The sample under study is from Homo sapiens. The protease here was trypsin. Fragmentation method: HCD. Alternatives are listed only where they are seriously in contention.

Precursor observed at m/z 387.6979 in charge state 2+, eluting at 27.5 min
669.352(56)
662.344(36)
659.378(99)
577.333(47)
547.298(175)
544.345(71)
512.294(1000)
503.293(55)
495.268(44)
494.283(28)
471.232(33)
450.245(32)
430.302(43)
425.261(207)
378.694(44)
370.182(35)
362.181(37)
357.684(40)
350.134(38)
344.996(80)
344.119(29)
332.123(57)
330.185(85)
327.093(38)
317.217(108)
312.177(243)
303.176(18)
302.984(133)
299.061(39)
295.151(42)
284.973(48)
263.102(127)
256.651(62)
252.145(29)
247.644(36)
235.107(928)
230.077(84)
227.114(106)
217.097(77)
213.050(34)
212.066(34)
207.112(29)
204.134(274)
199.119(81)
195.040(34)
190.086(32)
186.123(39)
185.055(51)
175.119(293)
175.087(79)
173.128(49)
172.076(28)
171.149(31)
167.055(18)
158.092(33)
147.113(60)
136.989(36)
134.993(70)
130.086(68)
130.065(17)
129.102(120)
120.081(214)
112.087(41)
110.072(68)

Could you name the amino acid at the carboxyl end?
Arginine, i.e. R.

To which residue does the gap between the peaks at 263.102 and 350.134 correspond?
The peaks are 87.032 apart, matching serine (S) with residue mass 87.032.

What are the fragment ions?
110.072: immonium H
112.087: immonium R-NH3
120.081: immonium F
158.092: y1-NH3
175.119: y1
235.107: a2
247.644: y4-H2O 2+
256.651: y4 2+
263.102: b2
295.151: y2-NH3
312.177: y2
330.185: y5 2+
332.123: b3-H2O
350.134: b3
378.694: prec-H2O 2+
425.261: y3
494.283: y4-H2O
495.268: y4-NH3
512.294: y4

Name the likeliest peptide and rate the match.
DFSIHR
Certainty: 0.98

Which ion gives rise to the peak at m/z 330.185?
m/z 330.185 represents y5 2+, namely the last 5 residues (FSIHR), charge 2+.